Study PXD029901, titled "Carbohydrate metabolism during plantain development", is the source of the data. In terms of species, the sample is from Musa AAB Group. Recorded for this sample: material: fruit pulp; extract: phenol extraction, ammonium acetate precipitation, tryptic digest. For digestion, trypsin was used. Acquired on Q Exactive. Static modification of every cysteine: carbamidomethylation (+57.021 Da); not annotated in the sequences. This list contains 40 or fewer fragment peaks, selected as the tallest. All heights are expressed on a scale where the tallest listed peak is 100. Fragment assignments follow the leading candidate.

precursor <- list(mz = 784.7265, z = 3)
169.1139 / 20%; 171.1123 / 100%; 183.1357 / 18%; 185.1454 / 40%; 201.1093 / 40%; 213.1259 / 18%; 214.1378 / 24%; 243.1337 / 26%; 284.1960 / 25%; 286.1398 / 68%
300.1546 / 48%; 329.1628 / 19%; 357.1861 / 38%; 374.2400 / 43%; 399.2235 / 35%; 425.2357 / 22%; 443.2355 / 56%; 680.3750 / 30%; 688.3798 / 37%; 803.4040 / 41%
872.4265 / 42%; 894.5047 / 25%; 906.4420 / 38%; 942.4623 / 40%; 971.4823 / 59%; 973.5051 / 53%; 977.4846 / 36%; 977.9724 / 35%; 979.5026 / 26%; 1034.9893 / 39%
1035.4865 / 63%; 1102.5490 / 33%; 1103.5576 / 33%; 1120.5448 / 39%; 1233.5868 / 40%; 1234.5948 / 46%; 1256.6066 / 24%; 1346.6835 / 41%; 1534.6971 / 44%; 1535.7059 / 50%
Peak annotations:
171.1123: b2
284.1960: b3
286.1398: internal-GLD
300.1546: internal-LDA
374.2400: y4
399.2235: b4
688.3798: y6
803.4040: y7
906.4420: y16++
973.5051: y9
977.4846: y18++
1034.9893: y19++
1035.4865: y19++ 13C
1102.5490: y10
1103.5576: y10 13C
1233.5868: y11
1234.5948: y11 13C
1346.6835: y12
Peptide call: LGLDAAEAQHLMEGLDWQGAVK - high, 99%
Modifications: none; Precursor error: -0.1 ppm; Intensity explained: 53%; Bond coverage: 11 of 21; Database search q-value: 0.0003